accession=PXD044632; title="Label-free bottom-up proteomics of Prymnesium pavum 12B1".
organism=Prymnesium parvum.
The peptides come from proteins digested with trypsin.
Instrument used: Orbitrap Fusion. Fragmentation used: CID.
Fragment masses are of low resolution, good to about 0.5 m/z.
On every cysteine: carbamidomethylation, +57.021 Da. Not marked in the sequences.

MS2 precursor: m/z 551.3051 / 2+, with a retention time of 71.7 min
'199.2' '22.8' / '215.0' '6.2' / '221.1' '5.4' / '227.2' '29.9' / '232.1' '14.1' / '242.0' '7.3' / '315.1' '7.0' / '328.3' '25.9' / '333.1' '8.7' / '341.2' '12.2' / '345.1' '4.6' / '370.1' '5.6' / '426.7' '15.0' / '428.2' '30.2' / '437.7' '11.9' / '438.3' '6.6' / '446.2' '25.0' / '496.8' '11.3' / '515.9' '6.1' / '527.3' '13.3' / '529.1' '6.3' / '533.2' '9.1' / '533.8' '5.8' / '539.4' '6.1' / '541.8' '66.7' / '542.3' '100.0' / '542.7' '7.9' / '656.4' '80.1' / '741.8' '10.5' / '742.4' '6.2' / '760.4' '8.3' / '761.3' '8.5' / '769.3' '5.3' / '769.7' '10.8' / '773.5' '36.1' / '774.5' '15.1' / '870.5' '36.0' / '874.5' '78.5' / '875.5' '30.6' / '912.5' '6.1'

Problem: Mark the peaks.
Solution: y3 345.1; y6 656.4; y7 769.7; y8 870.5; y9++ 515.9; b2 232.1; b3 333.1; y3-NH3 328.3; y8-H2O++ 426.7; b2-NH3 215.0; b3-H2O 315.1; b4-H2O 428.2; b4 or y4 446.2; precursor-H2O++ 542.3

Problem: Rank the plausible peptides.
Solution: {"ACTLPITGLR": "99%"}

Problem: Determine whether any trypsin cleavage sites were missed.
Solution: Zero.

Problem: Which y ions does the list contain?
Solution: y3, y6, y7, y8 and y9.

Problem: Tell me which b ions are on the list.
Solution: b2 and b3.